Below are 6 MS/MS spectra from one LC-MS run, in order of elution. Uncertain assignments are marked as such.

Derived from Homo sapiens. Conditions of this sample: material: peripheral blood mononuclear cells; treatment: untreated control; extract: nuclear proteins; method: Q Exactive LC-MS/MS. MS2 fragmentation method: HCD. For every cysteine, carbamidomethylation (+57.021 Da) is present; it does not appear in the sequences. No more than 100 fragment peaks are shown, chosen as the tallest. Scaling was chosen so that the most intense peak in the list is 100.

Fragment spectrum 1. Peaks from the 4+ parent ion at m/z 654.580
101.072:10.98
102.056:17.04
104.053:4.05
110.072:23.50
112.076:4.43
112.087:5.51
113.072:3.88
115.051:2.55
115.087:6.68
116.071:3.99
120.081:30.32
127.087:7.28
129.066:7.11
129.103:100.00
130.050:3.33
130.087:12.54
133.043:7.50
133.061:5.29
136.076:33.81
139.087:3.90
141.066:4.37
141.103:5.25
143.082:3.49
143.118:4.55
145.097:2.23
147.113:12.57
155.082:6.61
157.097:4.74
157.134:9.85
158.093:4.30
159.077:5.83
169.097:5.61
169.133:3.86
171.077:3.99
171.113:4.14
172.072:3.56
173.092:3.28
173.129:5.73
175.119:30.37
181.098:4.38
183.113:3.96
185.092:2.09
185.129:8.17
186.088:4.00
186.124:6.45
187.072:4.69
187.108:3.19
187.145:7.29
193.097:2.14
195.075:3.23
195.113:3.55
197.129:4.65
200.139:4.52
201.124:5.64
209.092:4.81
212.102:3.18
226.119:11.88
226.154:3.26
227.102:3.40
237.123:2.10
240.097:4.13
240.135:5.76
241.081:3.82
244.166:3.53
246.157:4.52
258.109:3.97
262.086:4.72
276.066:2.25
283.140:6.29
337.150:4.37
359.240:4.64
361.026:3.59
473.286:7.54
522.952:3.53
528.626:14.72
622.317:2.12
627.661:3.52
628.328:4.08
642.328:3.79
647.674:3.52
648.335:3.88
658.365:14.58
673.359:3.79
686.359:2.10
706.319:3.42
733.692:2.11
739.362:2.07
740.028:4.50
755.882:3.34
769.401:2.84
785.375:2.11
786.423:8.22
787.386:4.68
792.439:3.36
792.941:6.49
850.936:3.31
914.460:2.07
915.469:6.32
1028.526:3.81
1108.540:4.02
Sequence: VGNKCDLEDERVVGKEQGQNLAR selected as M+1 (85%)
Peak identities: 175.119: y1, 246.157: y2, 359.240: y3, 473.286: y4, 658.365: y6, 786.423: y7, 915.469: y8, 792.439: y14 2+, 528.626: y14 3+, 914.460: y16 2+, 647.674: y17 3+, 1028.526: y18 2+, 1108.540: y19 2+, 739.362: y19 3+, 157.097: b2, 787.386: b7, 158.093: y1-NH3, 769.401: y7-NH3, 139.087: b2-H2O, 129.103: a2, 101.072: imm. Q, 102.056: imm. E, 112.087: imm. R-NH3, 133.043: imm. C(cam), 792.941: y14 2+ iso1

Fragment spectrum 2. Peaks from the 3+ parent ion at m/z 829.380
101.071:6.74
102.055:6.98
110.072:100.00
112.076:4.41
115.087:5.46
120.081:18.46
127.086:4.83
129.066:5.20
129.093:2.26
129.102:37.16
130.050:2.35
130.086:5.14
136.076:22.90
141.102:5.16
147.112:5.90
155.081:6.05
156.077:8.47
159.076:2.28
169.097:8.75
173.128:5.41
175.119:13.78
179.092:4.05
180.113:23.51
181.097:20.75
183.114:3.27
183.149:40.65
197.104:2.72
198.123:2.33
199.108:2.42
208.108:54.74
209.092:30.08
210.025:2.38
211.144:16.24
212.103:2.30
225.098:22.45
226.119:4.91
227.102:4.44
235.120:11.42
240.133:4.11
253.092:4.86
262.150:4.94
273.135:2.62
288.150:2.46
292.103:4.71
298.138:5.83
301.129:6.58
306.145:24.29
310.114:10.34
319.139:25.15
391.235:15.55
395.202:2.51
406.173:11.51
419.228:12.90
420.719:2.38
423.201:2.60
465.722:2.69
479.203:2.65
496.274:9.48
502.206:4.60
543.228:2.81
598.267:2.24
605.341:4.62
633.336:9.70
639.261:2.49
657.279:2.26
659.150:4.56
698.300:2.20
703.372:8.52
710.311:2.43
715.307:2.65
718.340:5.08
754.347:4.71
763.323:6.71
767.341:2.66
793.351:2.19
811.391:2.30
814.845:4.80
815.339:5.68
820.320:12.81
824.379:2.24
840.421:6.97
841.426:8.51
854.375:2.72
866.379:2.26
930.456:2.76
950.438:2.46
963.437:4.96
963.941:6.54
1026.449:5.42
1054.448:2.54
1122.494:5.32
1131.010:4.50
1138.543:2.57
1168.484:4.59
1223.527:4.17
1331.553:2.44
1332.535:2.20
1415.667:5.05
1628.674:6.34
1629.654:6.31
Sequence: QPPLLGDHPAEYGGPHGGYHSHY (90%)
Peak identities: 319.139: y2, 406.173: y3, 543.228: y4, 763.323: y6, 479.203: y8 2+, 1054.448: y9, 1168.484: y11, 1331.553: y12, 1628.674: y15, 814.845: y15 2+, 1131.010: y21 2+, 754.347: y21 3+, 226.119: b2, 301.129: y2-H2O, 657.279: y12-H2O 2+, 208.108: b2-H2O, 209.092: b2-NH3, 306.145: b3-NH3, 419.228: b4-NH3, 703.372: b7-H2O, 840.421: b8-H2O, 841.426: b8-NH3, 420.719: b8-H2O 2+, 1138.543: b11-NH3, 1415.667: b14-NH3, 963.437: b19-H2O 2+, 963.941: b19-NH3 2+, 101.071: a1, 198.123: a2, 127.086: internal GP-CO, 141.102: internal PA-CO, 155.081: internal GP, 169.097: internal PA, 183.149: internal PL-CO, 197.104: internal HS-CO, 211.144: internal PL, 212.103: internal GGP, 225.098: internal HS, 235.120: internal HP, 253.092: internal DH, 298.138: internal PAE, 310.114: internal GDH, 423.201: internal LGDH, 496.274: internal PLLGD, 633.336: internal PLLGDH, 102.055: imm. E, 110.072: imm. H, 136.076: imm. Y

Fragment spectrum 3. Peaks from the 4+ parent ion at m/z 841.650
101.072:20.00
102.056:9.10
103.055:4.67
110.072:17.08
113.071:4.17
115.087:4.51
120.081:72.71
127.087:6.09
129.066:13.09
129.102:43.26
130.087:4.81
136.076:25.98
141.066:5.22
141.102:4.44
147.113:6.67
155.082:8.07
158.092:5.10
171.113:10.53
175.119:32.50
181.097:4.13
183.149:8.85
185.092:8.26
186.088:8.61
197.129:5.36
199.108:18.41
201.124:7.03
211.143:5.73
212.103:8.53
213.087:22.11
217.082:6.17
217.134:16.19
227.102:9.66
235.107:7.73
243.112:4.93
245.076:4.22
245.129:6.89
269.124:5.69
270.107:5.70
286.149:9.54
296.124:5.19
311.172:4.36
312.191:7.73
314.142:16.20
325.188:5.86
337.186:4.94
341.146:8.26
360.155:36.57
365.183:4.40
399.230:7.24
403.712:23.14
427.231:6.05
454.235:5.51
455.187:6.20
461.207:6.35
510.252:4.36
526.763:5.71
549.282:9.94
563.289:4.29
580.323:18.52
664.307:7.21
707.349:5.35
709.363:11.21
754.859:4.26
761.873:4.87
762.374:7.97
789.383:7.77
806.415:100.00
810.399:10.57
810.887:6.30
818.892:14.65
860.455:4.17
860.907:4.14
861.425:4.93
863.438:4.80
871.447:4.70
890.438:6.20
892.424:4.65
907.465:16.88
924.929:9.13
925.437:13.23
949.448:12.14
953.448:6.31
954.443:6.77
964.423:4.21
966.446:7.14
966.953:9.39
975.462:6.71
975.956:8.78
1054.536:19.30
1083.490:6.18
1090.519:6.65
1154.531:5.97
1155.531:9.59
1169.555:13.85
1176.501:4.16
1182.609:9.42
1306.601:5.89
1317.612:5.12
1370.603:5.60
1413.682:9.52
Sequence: GAGGALFVHRDTPENNPDTPFDFTPENYKR selected as M+1 (80%); GAGGALFVHRDTPENN[Deamidated]PDTPFDFTPENYKR (5%)
The 1 Da shift has two readings: isotope or deamidation.
Peak identities under the best match: 175.119: y1, 580.323: y4, 709.363: y5, 806.415: y6, 403.712: y6 2+, 907.465: y7, 454.235: y7 2+, 1054.536: y8, 1169.555: y9, 1413.682: y11, 707.349: y11 2+, 129.066: b2, 186.088: b3, 243.112: b4, 314.142: b5, 427.231: b6, 1182.609: b12, 761.873: b15 2+, 818.892: b16 2+, 924.929: b18 2+, 975.462: b19 2+, 966.446: b27 3+, 563.289: y4-NH3, 789.383: y6-NH3, 890.438: y7-NH3, 966.953: b19-NH3 2+, 101.072: a2, 158.092: a3, 286.149: a5, 171.113: internal TP-CO, 181.097: internal TP-H2O, 185.092: internal PD-CO, 199.108: internal TP, 212.103: internal NP, 213.087: internal PD, 217.082: internal DT, 217.134: internal PF-CO, 227.102: internal PE, 245.129: internal PF, 341.146: internal PEN, 360.155: internal PFD, 455.187: internal PENN, 461.207: internal DTPF, 102.056: imm. E, 110.072: imm. H, 120.081: imm. F, 136.076: imm. Y, 762.374: b15 2+ iso1, 925.437: b18 2+ iso1, 975.956: b19 2+ iso1

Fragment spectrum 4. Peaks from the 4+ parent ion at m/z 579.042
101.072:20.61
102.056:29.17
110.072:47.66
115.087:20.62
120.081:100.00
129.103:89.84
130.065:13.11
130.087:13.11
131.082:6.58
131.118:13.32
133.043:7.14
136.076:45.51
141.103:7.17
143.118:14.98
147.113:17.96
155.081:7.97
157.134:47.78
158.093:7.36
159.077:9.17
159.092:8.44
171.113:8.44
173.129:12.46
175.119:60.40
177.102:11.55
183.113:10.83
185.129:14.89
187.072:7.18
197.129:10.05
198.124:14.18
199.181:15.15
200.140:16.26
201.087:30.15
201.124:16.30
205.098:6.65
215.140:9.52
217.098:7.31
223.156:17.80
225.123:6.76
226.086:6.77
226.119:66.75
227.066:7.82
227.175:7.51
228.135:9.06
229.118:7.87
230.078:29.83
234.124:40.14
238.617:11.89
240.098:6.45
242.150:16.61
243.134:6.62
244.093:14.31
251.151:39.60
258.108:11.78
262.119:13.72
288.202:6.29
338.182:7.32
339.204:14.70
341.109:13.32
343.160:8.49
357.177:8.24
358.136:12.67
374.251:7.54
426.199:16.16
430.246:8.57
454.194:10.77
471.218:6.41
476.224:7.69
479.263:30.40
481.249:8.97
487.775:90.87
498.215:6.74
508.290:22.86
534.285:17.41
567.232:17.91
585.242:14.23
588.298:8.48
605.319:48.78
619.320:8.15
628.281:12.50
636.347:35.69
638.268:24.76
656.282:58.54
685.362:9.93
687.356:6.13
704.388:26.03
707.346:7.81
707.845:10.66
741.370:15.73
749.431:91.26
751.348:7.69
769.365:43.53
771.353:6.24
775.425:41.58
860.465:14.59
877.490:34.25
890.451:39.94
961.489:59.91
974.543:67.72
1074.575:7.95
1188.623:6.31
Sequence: HLSCSALLQDNIADAVACAKR (99%)
Peak identities: 175.119: y1, 374.251: y3, 534.285: y4, 605.319: y5, 704.388: y6, 775.425: y7, 890.451: y8, 961.489: y9, 481.249: y9 2+, 1074.575: y10, 1188.623: y11, 251.151: b2, 338.182: b3, 498.215: b4, 585.242: b5, 656.282: b6, 769.365: b7, 158.093: y1-NH3, 588.298: y5-NH3, 687.356: y6-NH3, 707.346: y13-H2O 2+, 707.845: y13-NH3 2+, 567.232: b5-H2O, 638.268: b6-H2O, 223.156: a2, 741.370: a7, 242.150: internal AVA, 258.108: internal ADA, 343.160: internal DNI, 357.177: internal LQD, 358.136: internal QDN, 471.218: internal LQDN, 101.072: imm. Q, 110.072: imm. H, 133.043: imm. C(cam)

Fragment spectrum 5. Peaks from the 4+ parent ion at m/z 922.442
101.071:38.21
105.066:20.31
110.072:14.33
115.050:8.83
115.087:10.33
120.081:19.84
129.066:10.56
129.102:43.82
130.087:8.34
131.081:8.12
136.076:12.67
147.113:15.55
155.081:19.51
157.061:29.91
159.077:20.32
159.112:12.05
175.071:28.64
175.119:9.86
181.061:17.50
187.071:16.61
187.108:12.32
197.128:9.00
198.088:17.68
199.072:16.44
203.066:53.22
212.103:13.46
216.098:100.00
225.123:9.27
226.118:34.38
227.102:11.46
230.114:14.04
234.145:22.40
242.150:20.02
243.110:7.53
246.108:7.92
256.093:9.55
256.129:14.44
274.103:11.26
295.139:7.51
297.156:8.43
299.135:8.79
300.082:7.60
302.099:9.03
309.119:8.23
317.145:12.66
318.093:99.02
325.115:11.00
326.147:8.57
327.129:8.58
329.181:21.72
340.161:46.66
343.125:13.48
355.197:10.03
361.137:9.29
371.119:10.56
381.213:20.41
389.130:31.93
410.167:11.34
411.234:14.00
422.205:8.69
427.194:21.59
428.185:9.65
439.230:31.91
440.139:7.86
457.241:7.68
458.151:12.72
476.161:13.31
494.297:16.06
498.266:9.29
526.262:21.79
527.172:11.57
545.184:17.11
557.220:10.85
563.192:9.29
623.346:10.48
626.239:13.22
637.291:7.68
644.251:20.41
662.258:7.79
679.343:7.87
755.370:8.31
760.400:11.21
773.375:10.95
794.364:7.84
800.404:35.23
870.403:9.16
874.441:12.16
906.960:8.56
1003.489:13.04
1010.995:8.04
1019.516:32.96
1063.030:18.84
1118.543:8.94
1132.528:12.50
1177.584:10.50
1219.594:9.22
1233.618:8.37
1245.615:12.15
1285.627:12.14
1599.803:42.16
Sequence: SDDASSVSQIQSQTQSPQNVPEKLEENHELFSK (99%)
Peak identities: 147.113: y1, 234.145: y2, 381.213: y3, 494.297: y4, 623.346: y5, 760.400: y6, 874.441: y7, 1003.489: y8, 1132.528: y9, 1245.615: y10, 1599.803: y13, 800.404: y13 2+, 906.960: y15 2+, 1019.516: y17 2+, 1063.030: y18 2+, 1177.584: y20 2+, 203.066: b2, 318.093: b3, 389.130: b4, 476.161: b5, 563.192: b6, 662.258: b7, 129.102: y1-H2O, 130.087: y1-NH3, 1010.995: y17-NH3 2+, 1118.543: y19-NH3 2+, 300.082: b3-H2O, 371.119: b4-H2O, 458.151: b5-H2O, 545.184: b6-H2O, 644.251: b7-H2O, 175.071: a2, 361.137: a4, 246.108: internal ASS, 256.093: internal DAS-H2O, 274.103: internal DAS, 299.135: internal SQT-H2O, 302.099: internal DDA, 317.145: internal SQT, 329.181: internal SQI, 340.161: internal PQN, 355.197: internal PEK, 427.194: internal SPQN, 439.230: internal PQNV, 457.241: internal SQIQ, 101.071: imm. Q, 110.072: imm. H, 120.081: imm. F

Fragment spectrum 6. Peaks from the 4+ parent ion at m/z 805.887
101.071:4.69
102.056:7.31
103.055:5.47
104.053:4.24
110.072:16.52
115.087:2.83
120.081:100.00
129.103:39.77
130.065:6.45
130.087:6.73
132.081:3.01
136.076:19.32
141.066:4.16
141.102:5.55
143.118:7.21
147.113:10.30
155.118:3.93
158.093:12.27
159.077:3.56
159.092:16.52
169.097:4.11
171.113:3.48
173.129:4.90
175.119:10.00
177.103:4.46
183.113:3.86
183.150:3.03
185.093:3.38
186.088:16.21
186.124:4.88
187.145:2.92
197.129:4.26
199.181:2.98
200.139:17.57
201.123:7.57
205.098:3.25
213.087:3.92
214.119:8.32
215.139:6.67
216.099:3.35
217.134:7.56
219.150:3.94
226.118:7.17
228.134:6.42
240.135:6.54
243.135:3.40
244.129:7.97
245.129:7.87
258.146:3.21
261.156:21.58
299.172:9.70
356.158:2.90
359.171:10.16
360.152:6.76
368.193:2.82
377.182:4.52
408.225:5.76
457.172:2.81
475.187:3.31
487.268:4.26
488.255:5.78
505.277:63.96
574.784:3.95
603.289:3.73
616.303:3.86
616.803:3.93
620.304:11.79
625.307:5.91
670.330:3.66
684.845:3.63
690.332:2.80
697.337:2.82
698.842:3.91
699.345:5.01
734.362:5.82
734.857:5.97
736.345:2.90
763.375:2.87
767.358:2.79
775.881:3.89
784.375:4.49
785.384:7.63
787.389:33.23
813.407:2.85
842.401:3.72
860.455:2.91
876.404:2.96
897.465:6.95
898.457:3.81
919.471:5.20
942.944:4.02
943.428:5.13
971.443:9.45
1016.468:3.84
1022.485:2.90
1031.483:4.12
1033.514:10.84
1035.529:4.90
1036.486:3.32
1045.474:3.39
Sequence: NAISFHNIHNTFATGGSDGFVNIWDPFNK (99%)
Peak identities: 147.113: y1, 261.156: y2, 408.225: y3, 505.277: y4, 620.304: y5, 919.471: y7, 1033.514: y8, 186.088: b2, 299.172: b3, 670.330: b6, 784.375: b7, 897.465: b8, 574.784: b10 2+, 625.307: b11 2+, 698.842: b12 2+, 734.362: b13 2+, 942.944: b18 2+, 971.443: b19 2+, 129.103: y1-H2O, 130.087: y1-NH3, 244.129: y2-NH3, 487.268: y4-H2O, 488.255: y4-NH3, 368.193: b4-H2O, 616.303: b11-H2O 2+, 690.332: b12-NH3 2+, 775.881: b14-H2O 2+, 158.093: a2, 141.066: internal TG-H2O, 159.077: internal TG, 173.129: internal IS-CO, 177.103: internal GF-CO, 183.113: internal IS-H2O, 185.093: internal DP-CO, 186.124: internal VN-CO, 200.139: internal NI-CO, 201.123: internal IS, 205.098: internal GF, 213.087: internal DP, 214.119: internal VN, 216.099: internal NT, 217.134: internal PF-CO, 228.134: internal NI, 245.129: internal PF, 359.171: internal PFN, 377.182: internal FATG, 110.072: imm. H, 120.081: imm. F, 159.092: imm. W, 616.803: b11-H2O 2+ iso1, 699.345: b12 2+ iso1